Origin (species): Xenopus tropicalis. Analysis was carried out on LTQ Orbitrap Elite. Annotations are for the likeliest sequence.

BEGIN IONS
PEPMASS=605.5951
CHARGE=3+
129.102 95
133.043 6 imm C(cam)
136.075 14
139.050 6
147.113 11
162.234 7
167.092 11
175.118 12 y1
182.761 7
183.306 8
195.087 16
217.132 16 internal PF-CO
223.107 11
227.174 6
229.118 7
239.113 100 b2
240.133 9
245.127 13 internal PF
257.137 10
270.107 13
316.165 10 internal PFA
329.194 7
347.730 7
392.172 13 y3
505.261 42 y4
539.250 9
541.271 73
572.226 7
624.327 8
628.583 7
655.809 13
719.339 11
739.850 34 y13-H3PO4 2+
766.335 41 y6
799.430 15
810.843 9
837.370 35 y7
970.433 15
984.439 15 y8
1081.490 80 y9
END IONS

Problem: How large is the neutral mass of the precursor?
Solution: 1813.763 Da, i.e. (m/z − 1.00728) × 3.

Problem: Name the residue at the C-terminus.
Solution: The residue is arginine (R).

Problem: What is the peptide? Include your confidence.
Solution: THT[Phospho]GEKPFAC[Carbamidomethyl]TIC[Carbamidomethyl]GR
Confidence: confident

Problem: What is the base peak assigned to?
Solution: m/z 239.113 is due to b2, that is, the first 2 residues (TH), charge 1+.